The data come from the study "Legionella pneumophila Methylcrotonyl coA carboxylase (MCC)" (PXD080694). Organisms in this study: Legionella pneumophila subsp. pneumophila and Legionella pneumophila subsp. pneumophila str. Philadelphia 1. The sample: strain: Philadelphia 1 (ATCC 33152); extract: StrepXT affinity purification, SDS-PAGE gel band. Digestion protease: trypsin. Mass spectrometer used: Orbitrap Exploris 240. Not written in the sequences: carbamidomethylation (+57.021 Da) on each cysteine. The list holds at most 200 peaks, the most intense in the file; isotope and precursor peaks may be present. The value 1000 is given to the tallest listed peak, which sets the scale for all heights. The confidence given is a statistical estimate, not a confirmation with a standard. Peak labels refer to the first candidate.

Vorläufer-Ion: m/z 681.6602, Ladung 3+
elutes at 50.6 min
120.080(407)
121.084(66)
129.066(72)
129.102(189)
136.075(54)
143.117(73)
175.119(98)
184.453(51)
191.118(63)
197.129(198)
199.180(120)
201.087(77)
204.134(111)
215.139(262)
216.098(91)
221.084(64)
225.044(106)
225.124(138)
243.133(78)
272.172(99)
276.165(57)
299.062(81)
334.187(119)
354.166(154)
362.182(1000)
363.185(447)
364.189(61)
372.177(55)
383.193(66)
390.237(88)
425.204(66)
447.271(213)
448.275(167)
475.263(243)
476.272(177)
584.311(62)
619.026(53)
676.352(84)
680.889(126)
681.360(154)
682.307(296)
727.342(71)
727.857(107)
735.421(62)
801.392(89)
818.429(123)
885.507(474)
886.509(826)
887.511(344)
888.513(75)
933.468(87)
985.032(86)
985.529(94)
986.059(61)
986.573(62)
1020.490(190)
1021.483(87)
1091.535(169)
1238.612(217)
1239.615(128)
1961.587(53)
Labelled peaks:
ion	m/z
y(7)	818.429
y(8) +D	933.468
y(9) +S	1020.490
y(10) +A	1091.535
y(11) +F	1238.612
y(13)++ +SQ	727.342
b(2) +EL	243.133
b(3) +E	372.177
y(1)-H2O	129.102
b(2)-H2O	225.124
b(3)-H2O	354.166
b(4)-H2O	425.204
a(2)	215.139
immonium F	120.080
immonium F isotope	121.084
y(11) isotope	1239.615
Candidate: ELEAFSQFASDLDDATRK (prob. 0.90)
Chemical formula: C88H135N23O33
Share of listed intensity explained: 25%
Backbone bonds with an ion: 8 of 17
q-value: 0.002
Protein: ATP synthase subunit alpha 2 (atpA2, Q5ZR99)
Neutral mass: 2041.959 Da
Residues whose order the peaks leave open: E1-L2, A4-F5, S6-Q7, L12-K18